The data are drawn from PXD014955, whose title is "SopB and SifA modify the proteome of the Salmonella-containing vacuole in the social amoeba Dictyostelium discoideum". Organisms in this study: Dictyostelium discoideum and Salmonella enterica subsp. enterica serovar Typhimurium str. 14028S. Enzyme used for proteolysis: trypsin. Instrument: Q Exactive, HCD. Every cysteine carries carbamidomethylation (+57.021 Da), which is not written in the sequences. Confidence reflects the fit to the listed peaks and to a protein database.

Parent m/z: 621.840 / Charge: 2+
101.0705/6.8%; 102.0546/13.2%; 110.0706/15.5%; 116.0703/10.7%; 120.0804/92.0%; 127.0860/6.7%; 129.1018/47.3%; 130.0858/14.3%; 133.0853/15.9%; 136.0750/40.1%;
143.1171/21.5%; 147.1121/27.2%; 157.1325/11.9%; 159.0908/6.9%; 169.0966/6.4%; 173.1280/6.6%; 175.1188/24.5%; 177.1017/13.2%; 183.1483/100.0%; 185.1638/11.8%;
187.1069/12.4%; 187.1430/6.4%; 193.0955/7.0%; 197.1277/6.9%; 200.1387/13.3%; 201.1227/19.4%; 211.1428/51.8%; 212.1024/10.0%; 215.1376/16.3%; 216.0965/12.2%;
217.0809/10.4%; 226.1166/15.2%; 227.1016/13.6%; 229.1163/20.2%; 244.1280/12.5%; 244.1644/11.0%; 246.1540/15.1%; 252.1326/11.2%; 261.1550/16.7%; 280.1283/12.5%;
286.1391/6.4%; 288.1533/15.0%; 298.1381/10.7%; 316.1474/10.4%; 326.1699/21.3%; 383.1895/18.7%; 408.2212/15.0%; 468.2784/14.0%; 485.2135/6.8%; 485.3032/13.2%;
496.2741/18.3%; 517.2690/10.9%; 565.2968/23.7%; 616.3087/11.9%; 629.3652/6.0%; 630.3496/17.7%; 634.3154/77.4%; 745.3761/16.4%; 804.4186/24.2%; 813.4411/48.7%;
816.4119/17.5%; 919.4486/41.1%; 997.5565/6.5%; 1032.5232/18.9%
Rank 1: LPIDGIPEFNK - 0.99
Molecular formula: C58H91N13O17
Precursor neutral mass: 1241.665 Da
Peptide ends: one end was not made by the enzyme
Peak assignments: {"E immonium": 102.0546, "F immonium": 120.0804, "y1-H2O": 129.1018, "y1-NH3": 130.0858, "y1": 147.1121, "a2": 183.1483, "int. ID-CO": 201.1227, "b2": 211.1428, "int. PE": 227.1016, "int. ID": 229.1163, "y2-NH3": 244.1280, "y2": 261.1550, "int. IDG": 286.1391, "int. PID": 326.1699, "int. PIDG": 383.1895, "y3": 408.2212, "a5": 468.2784, "b5": 496.2741, "y10++": 565.2968, "y5-H2O": 616.3087, "y5": 634.3154, "y7": 804.4186, "y8": 919.4486, "y9": 1032.5232}